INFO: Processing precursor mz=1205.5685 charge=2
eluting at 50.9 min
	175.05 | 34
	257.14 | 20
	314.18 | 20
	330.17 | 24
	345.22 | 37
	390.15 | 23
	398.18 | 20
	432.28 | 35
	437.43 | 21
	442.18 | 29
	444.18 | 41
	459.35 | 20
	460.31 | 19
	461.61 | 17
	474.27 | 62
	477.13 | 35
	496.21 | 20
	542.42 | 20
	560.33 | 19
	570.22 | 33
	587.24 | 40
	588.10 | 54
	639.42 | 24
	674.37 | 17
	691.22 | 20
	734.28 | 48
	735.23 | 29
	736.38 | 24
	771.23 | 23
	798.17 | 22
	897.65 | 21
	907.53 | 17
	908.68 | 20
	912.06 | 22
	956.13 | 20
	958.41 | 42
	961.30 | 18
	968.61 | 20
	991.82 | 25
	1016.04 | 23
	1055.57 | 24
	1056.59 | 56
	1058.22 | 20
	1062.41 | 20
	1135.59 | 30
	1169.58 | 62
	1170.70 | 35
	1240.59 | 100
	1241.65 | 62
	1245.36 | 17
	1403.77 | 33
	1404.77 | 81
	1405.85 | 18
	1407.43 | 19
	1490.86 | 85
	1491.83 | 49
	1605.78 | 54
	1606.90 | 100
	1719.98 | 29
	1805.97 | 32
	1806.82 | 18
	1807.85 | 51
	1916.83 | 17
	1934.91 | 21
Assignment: GASNFQSLDSYANSAYFIEAVR (confidence 0.99)
Chemical formula: C107H156N28O36 | Error: -0.5 ppm | Bonds covered: 15 of 21 | Protein's organism: Ruminiclostridium cellulolyticum | Measured neutral mass: 2409.122 Da | Stretches of unproven order: G1-N4, S7-L8, F17-I18, A20-V21
Fragment matches:
1240.59  y11
1490.86  y13
474.27  y4
1169.58  y10
1241.65  y11 13C
588.10  b6-NH3
1605.78  y14
1491.83  y13 13C
734.28  y6
587.24  y5 or b6-H2O
345.22  y3
477.13  b5
1170.70  y10 13C
175.05  y1
1403.77  y12
1805.97  y16
735.23  y6 13C
330.17  b4
1055.57  y9
897.65  y7
257.14  y2-NH3
968.61  y8
459.35  b5-H2O
674.37  b7-H2O
1916.83  y17-NH3

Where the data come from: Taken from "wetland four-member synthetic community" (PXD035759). The protein sample was treated with trypsin for digestion. Instrument: LTQ Orbitrap Elite; fragmentation: HCD. MS2 resolution: low (0.5 m/z tolerance).